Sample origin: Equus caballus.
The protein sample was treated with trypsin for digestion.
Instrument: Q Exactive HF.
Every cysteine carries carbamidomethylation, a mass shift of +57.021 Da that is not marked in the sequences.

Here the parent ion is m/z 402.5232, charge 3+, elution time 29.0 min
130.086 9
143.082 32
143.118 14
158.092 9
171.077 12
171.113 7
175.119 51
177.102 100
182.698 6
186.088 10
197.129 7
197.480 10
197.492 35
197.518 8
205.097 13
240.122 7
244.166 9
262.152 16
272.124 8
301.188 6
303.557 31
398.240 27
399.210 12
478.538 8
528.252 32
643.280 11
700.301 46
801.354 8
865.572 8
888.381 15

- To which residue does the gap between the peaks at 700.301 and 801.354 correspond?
  The gap amounts to 101.053; the matching residue is threonine (T) at residue mass 101.048.

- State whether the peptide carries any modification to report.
  No.

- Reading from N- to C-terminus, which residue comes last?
  Arginine [R].

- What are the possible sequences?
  {"GFLSTGDEHSR": 0.99}

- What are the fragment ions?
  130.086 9 ?
143.082 32 ?
143.118 14 ?
158.092 9 y1-17
171.077 12 ?
171.113 7 ?
175.119 51 y1
177.102 100 a2
182.698 6 ?
186.088 10 ?
197.129 7 ?
197.480 10 ?
197.492 35 ?
197.518 8 ?
205.097 13 b2
240.122 7 ?
244.166 9 ?
262.152 16 y2
272.124 8 ?
301.188 6 ?
303.557 31 ?
398.240 27 ?
399.210 12 y3
478.538 8 ?
528.252 32 y4
643.280 11 y5
700.301 46 y6
801.354 8 y7
865.572 8 ?
888.381 15 y8

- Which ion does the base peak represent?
  At m/z 177.102 the ion is a2, which denotes the first 2 residues (GF), charge 1+, minus CO.

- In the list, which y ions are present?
  y1, y2, y3, y4, y5, y6, y7 and y8.

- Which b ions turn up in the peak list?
  b2.